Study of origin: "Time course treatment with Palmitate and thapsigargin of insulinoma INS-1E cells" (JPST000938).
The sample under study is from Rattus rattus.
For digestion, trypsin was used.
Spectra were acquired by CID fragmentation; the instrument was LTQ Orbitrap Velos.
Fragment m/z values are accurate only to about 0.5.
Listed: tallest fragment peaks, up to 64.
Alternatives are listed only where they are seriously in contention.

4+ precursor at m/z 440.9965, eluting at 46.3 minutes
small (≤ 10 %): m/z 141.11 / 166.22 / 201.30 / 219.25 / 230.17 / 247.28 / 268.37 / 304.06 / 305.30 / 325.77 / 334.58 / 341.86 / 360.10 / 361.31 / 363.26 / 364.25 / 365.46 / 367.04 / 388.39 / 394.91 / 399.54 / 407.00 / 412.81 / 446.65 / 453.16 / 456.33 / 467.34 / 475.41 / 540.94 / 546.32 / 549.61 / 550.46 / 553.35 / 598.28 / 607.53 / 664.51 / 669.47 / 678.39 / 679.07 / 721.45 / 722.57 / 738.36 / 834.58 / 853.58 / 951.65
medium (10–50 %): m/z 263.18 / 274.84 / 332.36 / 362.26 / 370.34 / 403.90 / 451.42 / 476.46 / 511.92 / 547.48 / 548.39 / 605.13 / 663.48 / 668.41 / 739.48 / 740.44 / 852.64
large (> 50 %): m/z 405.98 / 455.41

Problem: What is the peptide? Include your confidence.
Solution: {"[iTRAQ8plex]-TFDAIVM[Oxidation]DPK[iTRAQ8plex]": "firm, 99%"}

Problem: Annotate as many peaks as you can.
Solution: 274.84: y2^2; 332.36: y3^2; 370.34: b4^2; 405.98: y4^2; 451.42: y1; 455.41: y5^2; 467.34: b6-H2O^2; 476.46: b6^2; 511.92: y6^2; 540.94: b7-H2O^2; 547.48: y7^2; 548.39: y2; 553.35: b2; 605.13: y8^2; 607.53: b8^2; 663.48: y3; 664.51: y3 isotope; 668.41: b3; 678.39: y9^2; 721.45: b4-H2O; 722.57: b4-H2O isotope; 739.48: b4; 740.44: b4 isotope; 834.58: b5-H2O; 852.64: b5; 853.58: b5 isotope; 951.65: b6

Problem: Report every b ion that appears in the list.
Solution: b2, b3, b4, b5, b6 and b8.